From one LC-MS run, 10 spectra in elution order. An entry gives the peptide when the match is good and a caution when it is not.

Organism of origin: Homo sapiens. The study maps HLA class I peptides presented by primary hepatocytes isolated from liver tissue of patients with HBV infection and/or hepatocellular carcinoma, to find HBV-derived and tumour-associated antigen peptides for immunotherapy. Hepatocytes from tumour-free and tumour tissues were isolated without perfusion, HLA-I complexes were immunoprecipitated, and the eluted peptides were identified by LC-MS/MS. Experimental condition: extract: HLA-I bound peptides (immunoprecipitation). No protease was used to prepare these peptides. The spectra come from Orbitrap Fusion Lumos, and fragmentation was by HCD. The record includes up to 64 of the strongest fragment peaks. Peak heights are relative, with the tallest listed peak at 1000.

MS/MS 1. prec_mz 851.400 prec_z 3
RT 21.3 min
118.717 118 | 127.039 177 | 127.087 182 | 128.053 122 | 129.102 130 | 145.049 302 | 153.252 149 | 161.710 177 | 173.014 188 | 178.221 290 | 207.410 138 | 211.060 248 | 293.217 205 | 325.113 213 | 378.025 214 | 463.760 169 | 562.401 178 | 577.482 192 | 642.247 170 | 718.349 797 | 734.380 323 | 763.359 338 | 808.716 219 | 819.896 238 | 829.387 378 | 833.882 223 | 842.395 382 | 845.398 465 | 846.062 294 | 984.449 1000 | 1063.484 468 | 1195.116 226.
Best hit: unassigned

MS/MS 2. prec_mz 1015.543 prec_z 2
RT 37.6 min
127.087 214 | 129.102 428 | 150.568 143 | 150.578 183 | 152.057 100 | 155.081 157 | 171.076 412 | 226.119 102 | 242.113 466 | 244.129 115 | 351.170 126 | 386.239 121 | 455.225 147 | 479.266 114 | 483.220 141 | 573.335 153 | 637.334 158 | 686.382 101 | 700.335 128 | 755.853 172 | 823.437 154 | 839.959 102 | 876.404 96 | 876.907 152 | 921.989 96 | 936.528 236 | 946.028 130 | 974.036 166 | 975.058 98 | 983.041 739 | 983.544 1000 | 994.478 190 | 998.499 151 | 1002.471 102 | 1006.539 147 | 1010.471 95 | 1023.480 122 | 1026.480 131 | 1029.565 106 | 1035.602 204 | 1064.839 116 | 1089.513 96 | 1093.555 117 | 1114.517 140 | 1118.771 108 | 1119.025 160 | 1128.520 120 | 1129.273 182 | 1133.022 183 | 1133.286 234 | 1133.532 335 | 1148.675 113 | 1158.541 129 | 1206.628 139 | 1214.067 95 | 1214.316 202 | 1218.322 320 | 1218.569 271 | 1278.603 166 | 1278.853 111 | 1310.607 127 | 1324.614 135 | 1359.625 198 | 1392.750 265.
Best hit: unidentified

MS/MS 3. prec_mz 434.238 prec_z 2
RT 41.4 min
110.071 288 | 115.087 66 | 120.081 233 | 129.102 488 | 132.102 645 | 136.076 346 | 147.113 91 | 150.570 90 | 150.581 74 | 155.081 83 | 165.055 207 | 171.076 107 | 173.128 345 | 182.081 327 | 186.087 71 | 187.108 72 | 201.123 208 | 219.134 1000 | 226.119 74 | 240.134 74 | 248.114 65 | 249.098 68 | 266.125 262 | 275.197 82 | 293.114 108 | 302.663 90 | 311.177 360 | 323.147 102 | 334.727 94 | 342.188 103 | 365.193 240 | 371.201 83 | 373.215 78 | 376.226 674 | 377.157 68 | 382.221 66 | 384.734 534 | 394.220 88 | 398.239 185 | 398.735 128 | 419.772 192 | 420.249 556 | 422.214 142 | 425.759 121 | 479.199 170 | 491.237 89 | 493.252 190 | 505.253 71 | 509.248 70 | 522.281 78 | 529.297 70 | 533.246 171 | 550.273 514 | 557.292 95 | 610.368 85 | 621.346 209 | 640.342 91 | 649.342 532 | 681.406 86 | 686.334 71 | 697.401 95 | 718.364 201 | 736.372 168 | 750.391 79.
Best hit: VQHQGVSL (0.95)
Source protein: Vacuolar protein sorting-associated protein 26C (VPS26C, O14972) | Position in protein: 34-41
What each peak is: immonium H = 110.071 | y1 = 132.102 | y2-H2O = 201.123 | y2 = 219.134 | internal HQG = 323.147 | b3 = 365.193 | internal HQGV = 422.214 | b4 = 493.252 | a5 = 522.281 | b5-NH3 = 533.246 | b5 = 550.273 | a6 = 621.346 | y6 = 640.342 | b6 = 649.342 | b7-H2O = 718.364 | b7 = 736.372 | y7-H2O = 750.391

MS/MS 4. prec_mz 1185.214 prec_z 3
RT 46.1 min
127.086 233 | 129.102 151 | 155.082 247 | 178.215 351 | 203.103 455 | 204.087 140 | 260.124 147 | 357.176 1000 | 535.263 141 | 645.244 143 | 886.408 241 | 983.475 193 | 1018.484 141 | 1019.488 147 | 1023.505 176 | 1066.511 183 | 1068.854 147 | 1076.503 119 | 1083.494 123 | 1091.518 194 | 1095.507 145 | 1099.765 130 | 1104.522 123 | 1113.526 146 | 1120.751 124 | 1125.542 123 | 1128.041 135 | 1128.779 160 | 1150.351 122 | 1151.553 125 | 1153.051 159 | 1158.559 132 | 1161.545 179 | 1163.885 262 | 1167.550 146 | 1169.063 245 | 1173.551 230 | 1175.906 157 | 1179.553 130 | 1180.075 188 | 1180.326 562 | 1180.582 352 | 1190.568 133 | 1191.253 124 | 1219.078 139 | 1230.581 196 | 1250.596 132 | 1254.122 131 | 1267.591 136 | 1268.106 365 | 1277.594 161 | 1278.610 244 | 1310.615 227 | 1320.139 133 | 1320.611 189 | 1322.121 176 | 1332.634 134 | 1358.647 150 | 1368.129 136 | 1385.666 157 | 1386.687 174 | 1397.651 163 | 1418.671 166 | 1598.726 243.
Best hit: not identified

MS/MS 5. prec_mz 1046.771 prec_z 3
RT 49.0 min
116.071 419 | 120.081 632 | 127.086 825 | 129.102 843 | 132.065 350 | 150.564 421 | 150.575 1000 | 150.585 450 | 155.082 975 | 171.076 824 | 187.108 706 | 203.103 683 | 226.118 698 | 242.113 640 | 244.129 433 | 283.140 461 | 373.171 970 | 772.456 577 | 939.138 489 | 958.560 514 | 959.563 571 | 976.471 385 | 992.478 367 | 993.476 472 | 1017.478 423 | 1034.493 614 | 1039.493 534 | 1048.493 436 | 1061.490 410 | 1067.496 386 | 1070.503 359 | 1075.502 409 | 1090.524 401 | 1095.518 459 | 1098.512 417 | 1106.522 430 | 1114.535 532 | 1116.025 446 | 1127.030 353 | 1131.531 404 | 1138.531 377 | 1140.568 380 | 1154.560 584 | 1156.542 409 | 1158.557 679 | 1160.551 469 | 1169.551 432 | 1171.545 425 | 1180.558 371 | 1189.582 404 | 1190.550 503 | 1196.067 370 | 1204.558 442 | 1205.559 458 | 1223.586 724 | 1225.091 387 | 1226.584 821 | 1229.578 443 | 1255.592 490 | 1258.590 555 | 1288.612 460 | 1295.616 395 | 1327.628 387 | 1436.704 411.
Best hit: no reliable match

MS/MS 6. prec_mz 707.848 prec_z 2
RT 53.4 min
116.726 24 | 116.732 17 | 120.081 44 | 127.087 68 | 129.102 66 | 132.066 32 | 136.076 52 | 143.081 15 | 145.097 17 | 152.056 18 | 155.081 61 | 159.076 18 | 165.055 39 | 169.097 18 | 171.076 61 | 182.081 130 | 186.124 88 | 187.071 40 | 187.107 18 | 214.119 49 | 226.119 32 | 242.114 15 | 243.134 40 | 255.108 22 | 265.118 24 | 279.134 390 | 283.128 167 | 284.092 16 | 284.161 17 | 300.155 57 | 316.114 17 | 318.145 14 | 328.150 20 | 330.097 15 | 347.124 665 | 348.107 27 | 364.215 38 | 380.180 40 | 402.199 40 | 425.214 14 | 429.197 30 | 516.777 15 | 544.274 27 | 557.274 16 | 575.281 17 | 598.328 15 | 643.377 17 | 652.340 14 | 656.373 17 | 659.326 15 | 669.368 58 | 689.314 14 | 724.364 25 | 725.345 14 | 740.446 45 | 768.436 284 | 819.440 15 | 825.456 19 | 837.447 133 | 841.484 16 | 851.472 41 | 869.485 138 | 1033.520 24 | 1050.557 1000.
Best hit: unidentified

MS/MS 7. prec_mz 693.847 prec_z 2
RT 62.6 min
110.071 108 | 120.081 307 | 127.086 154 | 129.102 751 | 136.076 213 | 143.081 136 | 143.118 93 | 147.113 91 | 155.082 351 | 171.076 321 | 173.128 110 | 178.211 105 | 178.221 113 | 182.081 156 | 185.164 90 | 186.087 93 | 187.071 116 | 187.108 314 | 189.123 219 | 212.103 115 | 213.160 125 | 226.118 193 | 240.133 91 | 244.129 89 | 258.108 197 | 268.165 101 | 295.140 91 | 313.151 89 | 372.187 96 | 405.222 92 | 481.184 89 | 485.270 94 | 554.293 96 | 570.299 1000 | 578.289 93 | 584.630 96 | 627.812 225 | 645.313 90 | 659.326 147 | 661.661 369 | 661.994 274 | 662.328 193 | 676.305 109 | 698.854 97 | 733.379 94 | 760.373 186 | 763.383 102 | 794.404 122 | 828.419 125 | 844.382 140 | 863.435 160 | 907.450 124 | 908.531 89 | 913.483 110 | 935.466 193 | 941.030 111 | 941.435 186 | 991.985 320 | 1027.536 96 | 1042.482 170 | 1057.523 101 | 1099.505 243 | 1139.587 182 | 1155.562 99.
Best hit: no reliable match

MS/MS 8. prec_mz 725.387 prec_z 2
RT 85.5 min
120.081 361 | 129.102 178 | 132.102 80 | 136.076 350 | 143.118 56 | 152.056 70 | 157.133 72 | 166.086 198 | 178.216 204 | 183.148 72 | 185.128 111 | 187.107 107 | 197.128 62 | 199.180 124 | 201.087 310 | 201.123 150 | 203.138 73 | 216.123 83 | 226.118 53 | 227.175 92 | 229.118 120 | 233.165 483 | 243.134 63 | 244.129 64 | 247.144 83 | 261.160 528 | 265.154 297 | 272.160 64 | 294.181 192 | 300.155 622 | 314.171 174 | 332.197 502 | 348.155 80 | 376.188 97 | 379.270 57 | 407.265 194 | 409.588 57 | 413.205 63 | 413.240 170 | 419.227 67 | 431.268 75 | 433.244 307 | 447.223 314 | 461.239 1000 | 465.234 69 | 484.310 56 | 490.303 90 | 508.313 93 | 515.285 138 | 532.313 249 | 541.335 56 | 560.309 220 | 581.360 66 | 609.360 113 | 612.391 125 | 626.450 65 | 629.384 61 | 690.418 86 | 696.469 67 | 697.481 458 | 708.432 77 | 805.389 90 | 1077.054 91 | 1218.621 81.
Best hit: not identified

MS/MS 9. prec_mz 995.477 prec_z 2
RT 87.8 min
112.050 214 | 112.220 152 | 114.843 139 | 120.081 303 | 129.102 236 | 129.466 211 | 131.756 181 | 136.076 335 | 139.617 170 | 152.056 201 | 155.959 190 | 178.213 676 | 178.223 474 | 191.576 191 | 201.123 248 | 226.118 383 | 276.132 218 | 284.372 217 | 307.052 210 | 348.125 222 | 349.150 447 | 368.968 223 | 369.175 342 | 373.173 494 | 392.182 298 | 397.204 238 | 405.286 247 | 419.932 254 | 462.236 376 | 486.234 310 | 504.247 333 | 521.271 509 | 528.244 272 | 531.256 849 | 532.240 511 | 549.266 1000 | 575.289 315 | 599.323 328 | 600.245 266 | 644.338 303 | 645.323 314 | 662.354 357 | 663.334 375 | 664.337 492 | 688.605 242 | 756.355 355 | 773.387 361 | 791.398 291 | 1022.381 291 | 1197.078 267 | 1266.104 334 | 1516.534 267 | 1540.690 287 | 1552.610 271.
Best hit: no reliable match

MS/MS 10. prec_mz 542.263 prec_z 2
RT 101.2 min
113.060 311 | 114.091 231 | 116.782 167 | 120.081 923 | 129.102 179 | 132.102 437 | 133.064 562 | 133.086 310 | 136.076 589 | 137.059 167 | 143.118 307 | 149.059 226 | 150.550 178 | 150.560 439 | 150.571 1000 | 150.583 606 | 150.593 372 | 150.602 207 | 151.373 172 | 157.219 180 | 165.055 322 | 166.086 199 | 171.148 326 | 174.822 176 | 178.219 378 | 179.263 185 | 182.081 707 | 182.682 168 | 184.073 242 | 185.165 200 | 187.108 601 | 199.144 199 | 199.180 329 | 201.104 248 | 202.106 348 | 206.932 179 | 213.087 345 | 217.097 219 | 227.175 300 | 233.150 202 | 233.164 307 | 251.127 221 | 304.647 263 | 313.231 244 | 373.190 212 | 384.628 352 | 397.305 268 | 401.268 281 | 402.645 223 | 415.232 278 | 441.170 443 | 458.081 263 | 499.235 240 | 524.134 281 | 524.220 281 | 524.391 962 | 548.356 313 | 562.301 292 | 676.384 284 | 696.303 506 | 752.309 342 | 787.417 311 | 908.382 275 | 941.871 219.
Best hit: unknown